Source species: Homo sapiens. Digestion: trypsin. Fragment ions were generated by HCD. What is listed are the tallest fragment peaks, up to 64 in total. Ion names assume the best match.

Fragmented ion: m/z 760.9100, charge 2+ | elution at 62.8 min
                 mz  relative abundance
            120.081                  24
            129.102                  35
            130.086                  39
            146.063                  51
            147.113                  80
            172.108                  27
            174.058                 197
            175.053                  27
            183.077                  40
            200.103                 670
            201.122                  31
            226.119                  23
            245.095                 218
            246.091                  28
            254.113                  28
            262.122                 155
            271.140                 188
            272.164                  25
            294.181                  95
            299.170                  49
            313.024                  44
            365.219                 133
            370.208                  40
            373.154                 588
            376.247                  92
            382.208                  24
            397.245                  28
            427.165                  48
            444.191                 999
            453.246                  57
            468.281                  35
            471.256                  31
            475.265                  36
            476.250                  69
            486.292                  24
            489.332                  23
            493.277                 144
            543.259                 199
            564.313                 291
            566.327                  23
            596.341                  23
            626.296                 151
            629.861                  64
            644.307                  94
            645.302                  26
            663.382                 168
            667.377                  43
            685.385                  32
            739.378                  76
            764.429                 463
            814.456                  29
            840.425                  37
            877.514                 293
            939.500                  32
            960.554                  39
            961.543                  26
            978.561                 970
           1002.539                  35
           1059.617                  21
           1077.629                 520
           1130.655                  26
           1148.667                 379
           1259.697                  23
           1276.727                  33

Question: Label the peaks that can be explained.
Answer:
147.113: y1 +K
294.181: y2 +F
365.219: y3 +A
493.277: y4 +Q
564.313: y5 +A
663.382: y6 +V
764.429: y7 +T
877.514: y8 +L
978.561: y9 +T
1077.629: y10 +V
1148.667: y11 +A
1276.727: y12 +Q
174.058: b1 +[Acetyl]-M
245.095: b2 +A
373.154: b3 +Q
444.191: b4 +A
543.259: b5 +V
644.307: b6 +T
129.102: y1-H2O
130.086: y1-NH3
475.265: y4-H2O
476.250: y4-NH3
960.554: y9-H2O
961.543: y9-NH3
1059.617: y10-H2O
1130.655: y11-H2O
566.327: y11-NH3++
1259.697: y12-NH3
629.861: y12-H2O++
427.165: b4-NH3
626.296: b6-H2O
739.378: b7-H2O
840.425: b8-H2O
939.500: b9-H2O
146.063: a1
172.108: internal AQ-CO
200.103: internal AQ
201.122: internal VT
271.140: internal AQA
299.170: internal QAV
370.208: internal AQAV
120.081: imm F

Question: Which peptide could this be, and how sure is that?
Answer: [Acetyl]-MAQAVTLTVAQAFK (0.99)